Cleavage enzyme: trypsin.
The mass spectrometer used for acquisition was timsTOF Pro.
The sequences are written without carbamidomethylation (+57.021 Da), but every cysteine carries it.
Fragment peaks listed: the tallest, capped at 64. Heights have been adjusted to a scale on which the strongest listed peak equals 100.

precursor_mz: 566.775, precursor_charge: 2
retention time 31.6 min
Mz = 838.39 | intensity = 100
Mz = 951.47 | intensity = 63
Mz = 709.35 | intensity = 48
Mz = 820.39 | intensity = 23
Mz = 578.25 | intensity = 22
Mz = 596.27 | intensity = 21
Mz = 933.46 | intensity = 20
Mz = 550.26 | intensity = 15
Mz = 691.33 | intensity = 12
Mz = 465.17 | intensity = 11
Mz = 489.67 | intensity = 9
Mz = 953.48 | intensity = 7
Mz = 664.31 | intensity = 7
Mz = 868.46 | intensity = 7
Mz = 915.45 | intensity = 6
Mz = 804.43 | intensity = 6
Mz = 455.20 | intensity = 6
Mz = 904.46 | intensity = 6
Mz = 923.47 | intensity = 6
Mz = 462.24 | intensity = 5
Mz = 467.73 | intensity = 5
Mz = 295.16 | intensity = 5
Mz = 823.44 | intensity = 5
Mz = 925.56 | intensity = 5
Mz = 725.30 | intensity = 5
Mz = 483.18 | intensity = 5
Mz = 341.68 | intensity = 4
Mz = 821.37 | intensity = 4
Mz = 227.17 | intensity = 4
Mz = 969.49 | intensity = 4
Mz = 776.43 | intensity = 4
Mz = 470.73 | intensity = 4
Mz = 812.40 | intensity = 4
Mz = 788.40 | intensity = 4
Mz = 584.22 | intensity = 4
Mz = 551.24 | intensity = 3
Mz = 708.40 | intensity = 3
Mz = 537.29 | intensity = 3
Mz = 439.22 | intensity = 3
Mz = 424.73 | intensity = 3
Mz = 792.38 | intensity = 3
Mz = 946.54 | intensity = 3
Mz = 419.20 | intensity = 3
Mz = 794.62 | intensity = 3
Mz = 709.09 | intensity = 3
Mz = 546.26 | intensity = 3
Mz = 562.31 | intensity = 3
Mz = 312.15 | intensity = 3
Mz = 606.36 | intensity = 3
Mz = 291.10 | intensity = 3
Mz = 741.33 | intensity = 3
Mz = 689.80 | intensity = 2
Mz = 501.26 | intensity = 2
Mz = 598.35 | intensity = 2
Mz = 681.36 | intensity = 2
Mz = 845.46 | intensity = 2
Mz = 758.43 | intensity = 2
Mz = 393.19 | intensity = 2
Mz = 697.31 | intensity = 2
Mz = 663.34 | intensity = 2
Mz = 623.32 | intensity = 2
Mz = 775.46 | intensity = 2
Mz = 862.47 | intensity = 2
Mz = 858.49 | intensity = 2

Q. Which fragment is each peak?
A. 838.39 [b7], 951.47 [b8], 709.35 [b6], 820.39 [b7-H2O], 578.25 [b5-H2O], 596.27 [b5], 933.46 [b8-H2O], 691.33 [b6-H2O], 465.17 [b4-H2O], 923.47 [a8], 295.16 [y2], 483.18 [b4], 537.29 [y4], 681.36 [a6]

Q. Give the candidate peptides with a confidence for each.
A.
1) ESEHLLELY (0.98)

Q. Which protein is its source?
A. Putative transcription factor kapC (PDIGIT_LOCUS13564, A0A9W4UP82), residues 135 to 143.